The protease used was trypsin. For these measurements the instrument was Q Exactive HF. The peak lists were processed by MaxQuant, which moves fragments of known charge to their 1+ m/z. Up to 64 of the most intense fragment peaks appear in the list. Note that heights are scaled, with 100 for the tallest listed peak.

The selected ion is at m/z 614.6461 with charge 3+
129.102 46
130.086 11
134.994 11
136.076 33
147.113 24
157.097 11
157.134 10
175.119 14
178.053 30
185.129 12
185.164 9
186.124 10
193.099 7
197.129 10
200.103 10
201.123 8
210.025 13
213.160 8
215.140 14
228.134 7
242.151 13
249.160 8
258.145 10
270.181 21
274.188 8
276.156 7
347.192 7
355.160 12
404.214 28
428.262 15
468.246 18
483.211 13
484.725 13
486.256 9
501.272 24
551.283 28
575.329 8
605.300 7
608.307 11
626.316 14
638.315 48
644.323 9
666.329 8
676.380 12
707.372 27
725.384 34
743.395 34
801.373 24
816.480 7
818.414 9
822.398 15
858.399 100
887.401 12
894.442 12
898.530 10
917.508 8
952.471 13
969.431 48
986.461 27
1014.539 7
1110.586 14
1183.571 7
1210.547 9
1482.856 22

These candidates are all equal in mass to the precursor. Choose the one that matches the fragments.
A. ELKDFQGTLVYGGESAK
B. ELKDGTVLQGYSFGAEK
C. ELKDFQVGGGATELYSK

B, ELKDGTVLQGYSFGAEK. How many b and y ions match? 4 for A, 12 for B and 3 for C.

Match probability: 99%
Annotation: y1-18 = 129.10 | y1-17 = 130.09 | imm. Y = 136.08 | y1 = 147.11 | int(VL-28) = 185.16 | int(TV) = 201.12 | int(VL) = 213.16 | a2 = 215.14 | int(LQ) = 242.15 | y2-18 = 258.15 | y2 = 276.16 | y3 = 347.19 | y4 = 404.21 | b4-18 = 468.25 | y9-18(2+) = 484.73 | b4 = 486.26 | y5 = 551.28 | b6-18 = 626.32 | y6 = 638.32 | b6 = 644.32 | b7-18 = 725.38 | b7 = 743.40 | y7 = 801.37 | y8 = 858.40 | y9-17 = 969.43 | y9 = 986.46